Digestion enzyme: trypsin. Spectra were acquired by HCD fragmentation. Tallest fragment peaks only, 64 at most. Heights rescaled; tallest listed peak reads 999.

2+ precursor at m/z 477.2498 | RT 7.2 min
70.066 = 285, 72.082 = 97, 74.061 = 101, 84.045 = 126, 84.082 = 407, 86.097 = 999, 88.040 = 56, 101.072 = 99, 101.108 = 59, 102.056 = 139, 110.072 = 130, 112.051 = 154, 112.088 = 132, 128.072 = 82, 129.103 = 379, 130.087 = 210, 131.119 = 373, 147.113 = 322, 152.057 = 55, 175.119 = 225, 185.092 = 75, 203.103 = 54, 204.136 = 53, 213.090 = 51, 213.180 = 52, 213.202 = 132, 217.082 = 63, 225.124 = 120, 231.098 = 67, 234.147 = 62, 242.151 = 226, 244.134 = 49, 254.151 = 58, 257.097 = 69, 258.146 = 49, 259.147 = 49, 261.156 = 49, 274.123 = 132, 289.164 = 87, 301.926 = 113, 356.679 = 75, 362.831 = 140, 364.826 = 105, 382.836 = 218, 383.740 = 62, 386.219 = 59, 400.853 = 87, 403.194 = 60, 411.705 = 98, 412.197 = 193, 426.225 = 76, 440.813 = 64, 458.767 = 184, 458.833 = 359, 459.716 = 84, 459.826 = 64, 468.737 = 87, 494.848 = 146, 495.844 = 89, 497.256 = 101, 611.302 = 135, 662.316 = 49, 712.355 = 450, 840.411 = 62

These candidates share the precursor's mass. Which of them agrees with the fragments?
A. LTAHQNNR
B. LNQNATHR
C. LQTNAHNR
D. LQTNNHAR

Option C. Matched b and y ions per candidate: 3 for A, 2 for B, 9 for C and 7 for D.

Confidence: near certain, 99%
Marked peaks: 86.10 is Imm-L/I, 712.36 is y6, 242.15 is b2, 175.12 is y1, 412.20 is y7-NH3++, 611.30 is y5, 112.09 is Imm-R-NH3, 110.07 is Imm-H, 84.05 is Imm-Q-NH3, 225.12 is b2-NH3, 497.26 is y4, 74.06 is Imm-T, 101.07 is Imm-Q, 411.71 is y7-H2O++, 289.16 is y2, 468.74 is prec-NH3++, 426.23 is y3, 356.68 is y6++, 840.41 is y7